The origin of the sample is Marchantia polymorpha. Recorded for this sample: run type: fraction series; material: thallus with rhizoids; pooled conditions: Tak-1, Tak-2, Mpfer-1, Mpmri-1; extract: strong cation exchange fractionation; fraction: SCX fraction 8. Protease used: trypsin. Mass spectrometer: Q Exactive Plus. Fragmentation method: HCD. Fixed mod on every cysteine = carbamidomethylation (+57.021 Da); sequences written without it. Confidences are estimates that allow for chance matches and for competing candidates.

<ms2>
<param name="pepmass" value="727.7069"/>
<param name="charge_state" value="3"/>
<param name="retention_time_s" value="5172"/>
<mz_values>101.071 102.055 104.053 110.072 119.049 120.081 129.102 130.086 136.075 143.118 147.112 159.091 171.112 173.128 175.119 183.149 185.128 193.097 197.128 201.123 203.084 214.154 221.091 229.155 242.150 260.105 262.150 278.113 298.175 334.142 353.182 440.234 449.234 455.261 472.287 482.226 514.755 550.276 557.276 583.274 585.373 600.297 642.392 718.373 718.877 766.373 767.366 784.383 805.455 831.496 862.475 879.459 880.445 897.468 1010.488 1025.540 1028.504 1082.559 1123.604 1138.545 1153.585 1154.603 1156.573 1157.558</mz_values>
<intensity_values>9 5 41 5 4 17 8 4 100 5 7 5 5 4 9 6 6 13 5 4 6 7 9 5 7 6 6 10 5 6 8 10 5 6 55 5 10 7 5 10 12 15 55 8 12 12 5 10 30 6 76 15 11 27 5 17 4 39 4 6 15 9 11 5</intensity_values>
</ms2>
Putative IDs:
#1 QLQETPSIMAGYGYGLPISR, 0.99
Mods: none
Calculated mass: 2180.0936 Da
Bonds covered: 14 of 19
From protein: Protein-serine/threonine kinase (Mp_3g24810, A0AAF6B4G9)
Organism: Marchantia polymorpha
Fragment ions:
a1: 101.071
imm. E: 102.055
imm. M: 104.053
imm. Y: 136.075
internal GL-28: 143.118
internal GL: 171.112
internal SI-28: 173.128
y1: 175.119
internal GY-28: 193.097
internal SI: 201.123
internal MA: 203.084
a2: 214.154
internal GY: 221.091
b2: 242.150
internal MAG: 260.105
y2: 262.150
internal GYG: 278.113
internal PSI: 298.175
b3-17: 353.182
y4-17: 455.261
y4: 472.287
b4-17: 482.226
internal PSIMAG: 557.276
b5-17: 583.274
y5: 585.373
b5: 600.297
y6: 642.392
b7-18: 766.373
b7: 784.383
y7: 805.455
y8: 862.475
b8-18: 879.459
b8-17: 880.445
b8: 897.468
b9-18: 1010.488
y9: 1025.540
b9: 1028.504
y10: 1082.559
b11-18: 1138.545
b11: 1156.573